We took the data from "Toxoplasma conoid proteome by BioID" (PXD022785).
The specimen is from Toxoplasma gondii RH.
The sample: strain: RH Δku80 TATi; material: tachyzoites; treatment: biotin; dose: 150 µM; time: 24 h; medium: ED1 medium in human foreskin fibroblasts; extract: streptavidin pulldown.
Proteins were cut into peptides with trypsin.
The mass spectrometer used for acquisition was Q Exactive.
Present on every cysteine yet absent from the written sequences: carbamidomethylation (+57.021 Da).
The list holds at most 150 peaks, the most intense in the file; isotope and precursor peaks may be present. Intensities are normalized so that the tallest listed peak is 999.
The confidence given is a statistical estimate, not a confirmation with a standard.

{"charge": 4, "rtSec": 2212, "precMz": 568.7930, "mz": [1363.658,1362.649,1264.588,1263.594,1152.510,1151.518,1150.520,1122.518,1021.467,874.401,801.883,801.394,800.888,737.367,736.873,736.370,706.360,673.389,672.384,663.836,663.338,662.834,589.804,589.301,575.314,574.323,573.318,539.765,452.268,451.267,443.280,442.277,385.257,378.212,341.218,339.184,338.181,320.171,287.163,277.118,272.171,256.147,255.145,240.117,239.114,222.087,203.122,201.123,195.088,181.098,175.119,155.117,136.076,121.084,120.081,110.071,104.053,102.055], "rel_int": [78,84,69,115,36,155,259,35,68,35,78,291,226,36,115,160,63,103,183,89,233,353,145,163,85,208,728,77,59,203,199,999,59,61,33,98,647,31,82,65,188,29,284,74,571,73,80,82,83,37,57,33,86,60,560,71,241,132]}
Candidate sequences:
1. THVLPDGSRDVFFEVMGLPR, confident
Chemical formula: C102H158N28O29S; Precursor error: -1.8 ppm; Bonds covered: 13 of 19; Protein match: pyruvate carboxylase (BN1205_032410, V4YQK1); Species: Toxoplasma gondii
Fragment annotation: 442.277 is y4, 573.318 is y5, 338.181 is b3, 239.114 is b2, 120.081 is imm F, 662.834 is b12^2, 801.394 is b14^2 13C, 255.145 is y2-NH3, 104.053 is imm M, 663.338 is b12^2 13C, 800.888 is b14^2, 574.323 is y5 13C, 451.267 is b4, 443.280 is y4 13C, 272.171 is y2, 672.384 is y6, 589.301 is b11^2, 736.370 is b13^2, 589.804 is b11^2 13C, 102.055 is imm E, 736.873 is b13^2 13C, 673.389 is y6 13C, 339.184 is b3 13C, 663.836 is b12^2 13C2, 287.163 is y5^2, 539.765 is b10^2, 240.117 is b2 13C, 110.071 is imm H, 277.118 is internal-FE, 121.084 is imm F 13C, 452.268 is b4 13C, 385.257 is y3, 175.119 is y1, 320.171 is b3-H2O, 256.147 is y2-NH3 13C